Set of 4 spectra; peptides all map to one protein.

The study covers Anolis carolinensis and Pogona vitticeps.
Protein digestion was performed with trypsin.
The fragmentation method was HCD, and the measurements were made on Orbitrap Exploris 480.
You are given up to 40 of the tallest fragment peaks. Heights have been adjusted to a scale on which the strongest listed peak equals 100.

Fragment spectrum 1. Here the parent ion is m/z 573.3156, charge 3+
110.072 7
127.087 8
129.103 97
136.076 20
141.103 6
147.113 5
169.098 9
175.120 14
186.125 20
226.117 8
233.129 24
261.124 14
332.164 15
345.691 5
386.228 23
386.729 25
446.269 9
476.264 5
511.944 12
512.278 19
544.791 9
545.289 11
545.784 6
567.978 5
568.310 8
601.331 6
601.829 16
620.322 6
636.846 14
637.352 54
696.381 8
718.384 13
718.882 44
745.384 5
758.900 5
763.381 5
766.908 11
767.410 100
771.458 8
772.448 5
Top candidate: GKPYAITTDTPELRR (prob. 0.99)
Fragment matches: 136.076 imm(Y), 169.098 b2-NH3, 175.120 y1, 186.125 b2, 332.164 internal PYA, 386.228 y6^2, 544.791 y9^2, 545.289 y9^2 isotope, 601.331 y10^2, 636.846 y11^2, 718.384 y12^2, 766.908 y13^2, 771.458 y6

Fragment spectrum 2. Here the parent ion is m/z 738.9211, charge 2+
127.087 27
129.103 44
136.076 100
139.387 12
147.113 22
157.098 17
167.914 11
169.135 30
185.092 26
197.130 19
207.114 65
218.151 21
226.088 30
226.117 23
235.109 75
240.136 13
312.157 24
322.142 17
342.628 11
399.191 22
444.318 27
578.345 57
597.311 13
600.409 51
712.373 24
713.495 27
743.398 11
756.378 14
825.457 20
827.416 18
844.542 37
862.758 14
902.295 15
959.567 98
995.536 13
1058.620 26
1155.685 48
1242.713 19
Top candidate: YASPVDMLGVLLAK (prob. 0.90)
Fragment matches: 129.103 y1-H2O, 136.076 imm(Y), 147.113 y1, 157.098 internal GV, 169.135 internal PV-CO, 185.092 internal SP, 197.130 internal PV, 207.114 a2, 218.151 y2, 235.109 b2, 312.157 internal PVD, 322.142 b3, 399.191 internal SPVD, 444.318 y4, 578.345 y11^2, 600.409 y6, 713.495 y7, 844.542 y8, 959.567 y9, 1058.620 y10, 1155.685 y11, 1242.713 y12

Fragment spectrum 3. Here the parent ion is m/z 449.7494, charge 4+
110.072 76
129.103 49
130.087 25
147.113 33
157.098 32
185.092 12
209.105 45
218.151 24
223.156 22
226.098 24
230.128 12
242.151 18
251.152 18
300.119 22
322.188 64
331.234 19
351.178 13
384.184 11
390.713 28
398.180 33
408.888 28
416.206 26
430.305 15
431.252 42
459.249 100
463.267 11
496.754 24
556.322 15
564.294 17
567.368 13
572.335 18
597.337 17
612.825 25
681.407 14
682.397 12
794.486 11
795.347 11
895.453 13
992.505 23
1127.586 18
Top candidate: AHIHIPSDMINHVLAK (prob. 0.99)
Fragment matches: 110.072 imm(H), 129.103 y1-H2O, 130.087 y1-NH3, 147.113 y1, 157.098 internal PS-CO, 185.092 internal PS, 209.105 b2, 218.151 y2, 223.156 internal HI-CO, 230.128 b4^2, 251.152 internal HI, 300.119 internal PSD, 322.188 b3, 331.234 y3, 351.178 internal NHV, 408.888 y11^3, 430.305 y4, 431.252 a4, 459.249 b4, 463.267 y8^2, 564.294 y10^2, 567.368 y5, 572.335 b5, 612.825 y11^2, 681.407 y6, 794.486 y7, 1127.586 y10

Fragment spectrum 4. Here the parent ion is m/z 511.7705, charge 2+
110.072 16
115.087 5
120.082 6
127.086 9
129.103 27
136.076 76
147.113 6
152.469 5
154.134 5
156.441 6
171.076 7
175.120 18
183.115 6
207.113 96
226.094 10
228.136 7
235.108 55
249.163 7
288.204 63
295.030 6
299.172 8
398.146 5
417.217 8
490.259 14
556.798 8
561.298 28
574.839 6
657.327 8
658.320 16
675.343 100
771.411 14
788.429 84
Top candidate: AYLNASDLR (prob. 0.99)
Fragment matches: 136.076 imm(Y), 175.120 y1, 207.113 a2, 228.136 internal LN, 235.108 b2, 288.204 y2, 299.172 internal LNA, 490.259 y4, 561.298 y5, 657.327 y6-H2O, 658.320 y6-NH3, 675.343 y6, 788.429 y7

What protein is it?
Nebulin isoform X1 (NEB, A0ABM5F1Q5, Pogona vitticeps).